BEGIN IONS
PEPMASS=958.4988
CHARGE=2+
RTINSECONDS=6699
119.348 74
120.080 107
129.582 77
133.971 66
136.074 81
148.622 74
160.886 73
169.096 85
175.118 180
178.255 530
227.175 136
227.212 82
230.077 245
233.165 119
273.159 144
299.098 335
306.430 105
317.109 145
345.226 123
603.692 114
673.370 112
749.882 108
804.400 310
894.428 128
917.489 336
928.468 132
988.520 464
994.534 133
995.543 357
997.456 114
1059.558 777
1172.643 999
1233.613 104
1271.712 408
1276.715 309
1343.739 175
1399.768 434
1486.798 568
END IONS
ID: NDSLSGAVIAAIMQEAGLR
Conf.: 99%
Modifications: none
Chemical formula: C80H138N24O28S
Monoisotopic mass: 1914.9833 Da
Mass error: -0.1 ppm
Cleavages seen: 12 of 18
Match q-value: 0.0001
Observed mass: 1914.983 Da
Residues whose order the peaks leave open: N1-D2, G6-A7, M13-A16, G17-L18
Matched peaks:
175.118,y1
230.077,b2
299.098,b3-H2O
317.109,b3
345.226,y3
804.400,y7
917.489,y8
928.468,b10
988.520,y9
1059.558,y10
1172.643,y11
1271.712,y12
1399.768,y14
1486.798,y15

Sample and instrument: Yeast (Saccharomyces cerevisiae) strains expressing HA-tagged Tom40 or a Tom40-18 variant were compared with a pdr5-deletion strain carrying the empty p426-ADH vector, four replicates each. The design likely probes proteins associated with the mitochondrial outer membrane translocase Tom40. Sample conditions: organism: Saccharomyces cerevisiae. The enzyme used for digestion was trypsin. The fragments were produced by HCD.